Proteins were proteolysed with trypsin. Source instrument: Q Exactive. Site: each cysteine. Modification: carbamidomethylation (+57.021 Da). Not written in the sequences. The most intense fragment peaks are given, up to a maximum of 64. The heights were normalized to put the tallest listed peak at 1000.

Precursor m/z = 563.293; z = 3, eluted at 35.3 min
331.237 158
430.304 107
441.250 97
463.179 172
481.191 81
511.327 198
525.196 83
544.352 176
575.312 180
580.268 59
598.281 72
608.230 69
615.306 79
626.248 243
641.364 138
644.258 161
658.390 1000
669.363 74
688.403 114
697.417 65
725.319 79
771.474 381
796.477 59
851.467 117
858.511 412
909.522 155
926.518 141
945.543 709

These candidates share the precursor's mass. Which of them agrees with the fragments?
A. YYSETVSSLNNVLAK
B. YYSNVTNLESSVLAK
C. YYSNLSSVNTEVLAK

A, which is YYSETVSSLNNVLAK. Series b and y, matched ions: 8 for A, 2 for B and 2 for C.

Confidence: 0.99
Assigned peaks:
331.237  y3
430.304  y4
441.250  internal-LNNV
525.196  b4-H2O
544.352  y5
626.248  b5-H2O
641.364  y6-NH3
644.258  b5
658.390  y6
725.319  b6-H2O
771.474  y7
858.511  y8
945.543  y9